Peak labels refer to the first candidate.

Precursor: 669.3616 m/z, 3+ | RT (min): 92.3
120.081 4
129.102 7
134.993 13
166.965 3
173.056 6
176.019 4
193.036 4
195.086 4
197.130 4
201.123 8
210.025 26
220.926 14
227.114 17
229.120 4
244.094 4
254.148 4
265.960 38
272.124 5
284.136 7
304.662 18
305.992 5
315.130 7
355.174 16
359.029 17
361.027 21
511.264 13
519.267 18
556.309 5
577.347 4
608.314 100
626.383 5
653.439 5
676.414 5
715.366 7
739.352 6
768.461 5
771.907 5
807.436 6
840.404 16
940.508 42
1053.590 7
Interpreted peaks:
| m/z | ion |
|---|---|
| 227.114 | y2 |
| 284.136 | y3 |
| 355.174 | y4 |
| 511.264 | y6 |
| 608.314 | y7 |
| 304.662 | y7^2+ |
| 739.352 | y8 |
| 840.404 | y9 |
| 173.056 | b1 |
| 244.094 | b2 |
| 315.130 | b3 |
| 556.309 | b5 |
| 195.086 | int GH |
| 201.123 | int VT |
| 229.120 | int ID |
| 254.148 | int PGV |
| 519.267 | int PGVAGH |
Candidates: {"(+43.01)-EAAKLIGIDIVTMPGVAGHA": "fairly high"}
Modified residues: carbamylation on the N-terminus | Chemical formula: C88H148N24O27S | Calculated mass: 2005.0666 Da | Mass error: -1.8 ppm | Backbone bonds with an ion: 11 of 19 | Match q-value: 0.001 | Measured neutral mass: 2005.063 Da

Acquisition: Proteolytic enzyme: trypsin. The measurements were made on Q Exactive Plus.